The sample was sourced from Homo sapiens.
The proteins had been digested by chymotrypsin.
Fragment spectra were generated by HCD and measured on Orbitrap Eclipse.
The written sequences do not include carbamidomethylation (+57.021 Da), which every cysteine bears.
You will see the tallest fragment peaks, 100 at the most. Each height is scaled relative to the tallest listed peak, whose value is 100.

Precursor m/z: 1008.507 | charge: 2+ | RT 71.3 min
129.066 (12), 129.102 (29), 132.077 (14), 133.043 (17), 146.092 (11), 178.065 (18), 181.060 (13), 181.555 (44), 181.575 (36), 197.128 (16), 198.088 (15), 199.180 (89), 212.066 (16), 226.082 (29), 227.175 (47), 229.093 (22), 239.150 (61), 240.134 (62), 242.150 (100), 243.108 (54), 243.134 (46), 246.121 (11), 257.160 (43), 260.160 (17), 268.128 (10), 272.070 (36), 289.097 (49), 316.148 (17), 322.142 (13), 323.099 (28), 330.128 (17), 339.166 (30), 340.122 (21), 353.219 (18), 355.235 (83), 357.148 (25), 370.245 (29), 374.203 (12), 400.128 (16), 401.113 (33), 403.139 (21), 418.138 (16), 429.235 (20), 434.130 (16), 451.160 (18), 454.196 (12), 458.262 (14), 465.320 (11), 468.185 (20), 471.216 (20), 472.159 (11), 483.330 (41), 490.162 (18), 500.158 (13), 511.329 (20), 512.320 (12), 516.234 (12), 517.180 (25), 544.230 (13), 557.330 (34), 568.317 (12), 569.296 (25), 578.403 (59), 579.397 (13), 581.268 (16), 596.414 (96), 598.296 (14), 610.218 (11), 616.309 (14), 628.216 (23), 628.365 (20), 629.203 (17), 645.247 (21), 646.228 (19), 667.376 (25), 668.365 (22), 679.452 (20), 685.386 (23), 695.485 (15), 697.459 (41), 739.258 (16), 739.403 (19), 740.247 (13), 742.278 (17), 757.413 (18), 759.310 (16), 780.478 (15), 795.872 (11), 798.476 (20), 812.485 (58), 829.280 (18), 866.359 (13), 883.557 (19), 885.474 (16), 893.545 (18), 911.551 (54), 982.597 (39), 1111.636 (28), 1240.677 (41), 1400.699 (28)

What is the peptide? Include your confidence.
LIQKLTDVAEECQNNQL
Estimated probability: 99%

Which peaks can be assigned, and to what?
ion	m/z
y2-18	242.15
b5	596.41
a2	199.18
b3	355.24
b5-18	578.40
b7	812.49
b8	911.55
b2	227.18
y2-17	243.13
b4	483.33
b11	1240.68
b6	697.46
b9	982.60
internal IQK	370.25
b12	1400.70
b10	1111.64
internal QNN	357.15
internal CQNN	517.18
internal CQN	403.14
b6-18	679.45
internal LTDV	429.24
y4-17	471.22
a8	883.56
internal AEEC	490.16
b8-18	893.55
internal AEE	330.13
immonium C(cam)	133.04
internal TDV	316.15
y2	260.16
y6-17	759.31
internal ECQ-18	400.13
internal ECQ	418.14
internal KLTD	458.26
y5	616.31
y3	374.20
b4-18	465.32

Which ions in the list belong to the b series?
b2, b3, b4, b5, b6, b7, b8, b9, b10, b11 and b12.

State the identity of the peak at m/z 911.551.
The peak at m/z 911.551 comes from b8, that is, the first 8 residues (LIQKLTDV), charge 1+.

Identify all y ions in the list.
y2, y3 and y5.